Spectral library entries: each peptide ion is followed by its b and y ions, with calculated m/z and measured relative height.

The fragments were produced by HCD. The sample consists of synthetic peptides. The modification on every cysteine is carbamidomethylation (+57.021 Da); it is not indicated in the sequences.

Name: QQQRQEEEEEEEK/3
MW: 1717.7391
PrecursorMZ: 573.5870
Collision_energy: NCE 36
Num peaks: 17
147.113 100 y1
257.124 20 b2
271.146 5 b4^2
276.155 89 y2
399.696 4 b6^2
405.198 38 y3
528.739 6 b8^2
534.241 56 y4
541.284 40 b4
663.283 63 y5
667.789 37 y10^2
731.818 48 y11^2
786.824 16 b12^2
792.326 58 y6
795.848 13 y12^2
921.368 42 y7
1050.411 13 y8

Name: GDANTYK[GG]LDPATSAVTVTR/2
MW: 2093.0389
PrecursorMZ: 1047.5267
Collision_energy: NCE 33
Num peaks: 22
175.119 3 y1
244.093 1 b3
276.167 3 y2
358.136 1 b4
375.235 2 y3
459.183 4 b5
476.283 7 y4
575.351 3 y5
622.247 3 b6
646.388 3 y6
733.420 5 y7
736.907 1 y13^2
834.468 6 y8
864.385 6 b7
905.505 3 y9
977.469 3 b8
1002.558 100 y10
1092.496 3 b9
1117.585 38 y11
1230.669 35 y12
1472.807 13 y13
1635.870 5 y14

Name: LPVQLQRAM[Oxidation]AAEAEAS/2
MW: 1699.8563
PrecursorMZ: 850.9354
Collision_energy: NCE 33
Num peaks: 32
106.050 23 y1
177.087 32 y2
211.144 82 b2
306.130 6 y3
310.213 27 b3
377.167 4 y4
438.271 52 b4
453.780 6 b8^2
506.209 1 y5
527.297 38 b9^2
551.355 14 b5
562.816 46 b10^2
598.334 50 b11^2
662.856 100 b12^2
679.414 7 b6
698.374 45 b13^2
762.896 22 b14^2
798.414 5 b15^2
835.515 14 b7
906.552 12 b8
1022.457 7 y10
1053.587 13 b9
1124.625 11 b10
1150.516 8 y11
1195.662 18 b11
1263.600 8 y12
1324.704 21 b12
1391.658 9 y13
1395.741 11 b13
1490.727 7 y14
1524.784 7 b14
1587.780 2 y15

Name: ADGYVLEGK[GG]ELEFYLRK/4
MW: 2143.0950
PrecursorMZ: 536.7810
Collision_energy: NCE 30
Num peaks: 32
147.113 5 y1
187.071 26 b2
244.093 6 b3
290.184 1 y4^2
303.214 5 y2
363.719 7 y5^2
407.156 4 b4
416.298 9 y3
428.240 4 y6^2
447.250 4 y9^3
466.258 2 y10^3
484.782 3 y7^2
506.225 5 b5
509.272 2 y11^3
546.966 9 y12^3
549.303 5 y8^2
579.361 15 y4
579.989 8 y13^3
619.309 2 b6
634.344 4 y14^3
670.372 9 y9^2
691.693 2 y16^3
698.883 58 y10^2
726.430 21 y5
763.404 71 y11^2
819.946 100 y12^2
855.472 16 y6
869.480 45 y13^2
951.012 3 y14^2
968.556 7 y7
1097.599 8 y8
1396.758 2 y10

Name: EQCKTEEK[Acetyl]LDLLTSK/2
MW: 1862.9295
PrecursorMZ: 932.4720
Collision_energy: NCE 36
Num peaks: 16
147.113 43 y1
234.145 82 y2
258.108 25 b2
335.193 100 y3
418.139 15 b3
448.277 40 y4
561.361 38 y5
647.282 6 b5
676.388 19 y6
789.472 22 y7
905.367 7 b7
959.577 14 y8
1088.620 16 y9
1217.662 18 y10
1303.583 7 b10
1318.710 33 y11

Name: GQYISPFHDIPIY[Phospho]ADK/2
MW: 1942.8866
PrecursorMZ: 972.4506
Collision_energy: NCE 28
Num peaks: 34
147.113 14 y1
186.087 38 b2
262.140 17 y2
333.177 17 y3
349.151 58 b3
462.235 12 b4
549.267 12 b5
576.207 23 y4
628.309 2 b11^2
649.794 2 y10^2
684.851 1 b12^2
689.291 5 y5
698.321 34 y11^2
741.837 52 y12^2
786.343 100 y6
793.388 2 b7
798.379 20 y13^2
806.366 1 b13^2
879.911 35 y14^2
899.427 29 y7
930.447 9 b8
1014.454 22 y8
1045.474 28 b9
1151.513 19 y9
1158.558 64 b10
1255.611 4 b11
1298.582 9 y10
1368.695 13 b12
1395.634 59 y11
1482.667 34 y12
1595.750 5 y13
1682.761 8 b14
1758.814 3 y14
1797.788 8 b15

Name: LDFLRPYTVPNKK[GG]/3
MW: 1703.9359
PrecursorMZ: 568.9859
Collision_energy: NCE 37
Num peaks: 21
229.118 22 b2
261.156 45 y1
300.677 18 y4^2
371.716 1 b6^2
376.187 5 b3
389.251 42 y2
503.294 17 y3
503.771 2 b8^2
600.346 100 y4
608.844 3 y9^2
645.372 12 b5
665.385 5 y10^2
699.415 5 y5
738.920 11 y11^2
796.433 11 y12^2
905.488 6 b7
963.526 5 y7
1006.536 17 b8
1060.579 5 y8
1105.604 5 b9
1216.680 4 y9

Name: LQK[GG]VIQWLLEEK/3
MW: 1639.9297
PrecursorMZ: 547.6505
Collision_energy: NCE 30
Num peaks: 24
147.113 8 y1
242.150 30 b2
242.648 2 b3^2
276.155 22 y2
292.182 5 b4^2
316.187 4 y5^2
348.724 11 b5^2
405.198 20 y3
409.226 3 y6^2
412.753 6 b6^2
473.256 2 y7^2
484.288 15 b3
505.793 7 b7^2
518.282 75 y4
562.335 2 b8^2
583.356 55 b4
631.366 61 y5
696.440 25 b5
700.401 13 y10^2
817.445 100 y6
824.499 24 b6
945.504 28 y7
1010.578 8 b7
1058.588 9 y8